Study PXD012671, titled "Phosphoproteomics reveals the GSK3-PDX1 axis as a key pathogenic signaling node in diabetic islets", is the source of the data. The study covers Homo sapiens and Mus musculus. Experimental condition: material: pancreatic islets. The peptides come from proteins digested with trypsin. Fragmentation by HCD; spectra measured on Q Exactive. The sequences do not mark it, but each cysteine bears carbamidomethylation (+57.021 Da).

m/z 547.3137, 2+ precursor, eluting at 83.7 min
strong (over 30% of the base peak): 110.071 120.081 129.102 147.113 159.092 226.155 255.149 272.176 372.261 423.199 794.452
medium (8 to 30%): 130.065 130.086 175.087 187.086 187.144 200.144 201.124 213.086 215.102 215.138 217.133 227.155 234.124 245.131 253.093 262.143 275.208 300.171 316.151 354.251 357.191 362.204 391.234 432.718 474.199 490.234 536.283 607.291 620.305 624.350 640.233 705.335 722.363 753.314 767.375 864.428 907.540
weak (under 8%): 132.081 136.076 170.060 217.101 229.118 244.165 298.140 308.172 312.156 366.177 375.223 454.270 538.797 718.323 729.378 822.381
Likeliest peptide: WIGLHDPKK
How sure: secure, 99%
Molecular formula: C52H80N14O12
Backbone bonds with an ion: 7 of 8
Precursor neutral mass: 1092.613 Da
Specificity: one end was not made by the enzyme
Order taken from the database: H5-D6
Marked peaks: Imm-H 110.07 | y1-H2O 129.10 | y1-NH3 130.09 | y1 147.11 | Imm-W 159.09 | int. DP 213.09 | int. PK 226.16 | int. HD 253.09 | a2 272.18 | y2 275.21 | b2 300.17 | int. GLH 308.17 | y3-H2O 354.25 | b3 357.19 | int. LHD 366.18 | y3 372.26 | int. GLHD 423.20 | y8^2+ 454.27 | parent-NH3^2+ 538.80 | y5 624.35 | b6 722.36 | y7 794.45 | y8 907.54